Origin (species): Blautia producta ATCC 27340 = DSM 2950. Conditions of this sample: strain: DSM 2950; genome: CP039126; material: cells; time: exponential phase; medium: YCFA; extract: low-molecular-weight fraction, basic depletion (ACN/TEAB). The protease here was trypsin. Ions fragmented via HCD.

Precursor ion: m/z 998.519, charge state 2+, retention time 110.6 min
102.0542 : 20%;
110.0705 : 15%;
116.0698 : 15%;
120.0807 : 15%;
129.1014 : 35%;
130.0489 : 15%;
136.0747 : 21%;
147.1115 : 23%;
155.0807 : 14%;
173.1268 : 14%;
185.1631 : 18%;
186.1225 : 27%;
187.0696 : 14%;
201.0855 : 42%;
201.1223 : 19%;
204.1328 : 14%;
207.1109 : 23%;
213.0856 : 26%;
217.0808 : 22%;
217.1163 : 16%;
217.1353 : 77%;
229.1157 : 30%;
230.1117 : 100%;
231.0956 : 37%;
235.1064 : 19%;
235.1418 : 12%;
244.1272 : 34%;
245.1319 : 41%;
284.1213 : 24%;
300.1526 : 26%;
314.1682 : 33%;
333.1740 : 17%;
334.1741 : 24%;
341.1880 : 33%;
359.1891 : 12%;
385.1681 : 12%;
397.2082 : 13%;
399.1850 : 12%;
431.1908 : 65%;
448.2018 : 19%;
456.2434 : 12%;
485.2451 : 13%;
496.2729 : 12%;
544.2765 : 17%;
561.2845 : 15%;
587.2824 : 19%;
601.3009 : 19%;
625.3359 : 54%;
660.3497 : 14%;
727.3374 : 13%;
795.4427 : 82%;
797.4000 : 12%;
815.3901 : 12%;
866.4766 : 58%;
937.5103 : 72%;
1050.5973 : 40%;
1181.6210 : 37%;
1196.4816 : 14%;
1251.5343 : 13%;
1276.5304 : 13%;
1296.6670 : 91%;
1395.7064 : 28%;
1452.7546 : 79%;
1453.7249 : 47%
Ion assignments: y13 at 1296.6670 | y8 at 795.4427 | y15 at 1452.7546 | a2 at 217.1353 | y10 at 937.5103 | b4 at 431.1908 | y9 at 866.4766 | y6 at 625.3359 | b2 at 245.1319 | y11 at 1050.5973 | y12 at 1181.6210 | y1-H2O at 129.1014 | y3 at 341.1880 | int DL at 229.1157 | y2-H2O at 186.1225 | int IAD at 300.1526 | y1 at 147.1115 | int DL-CO at 201.1223 | b6 at 601.3009 | b5 at 544.2765 | Imm-H at 110.0705 | y2 at 204.1328 | int AD at 187.0696 | b8 at 815.3901
Call: MIADLGVDMLAAGIGNIHGK (very strong)
Elemental formula: C86H146N24O26S2
Bond coverage: 14 of 19
Species: Blautia producta
Observed mass: 1995.023 Da
Stretches of unproven order: M1-I2, A3-D4, G13-I14, G15-I17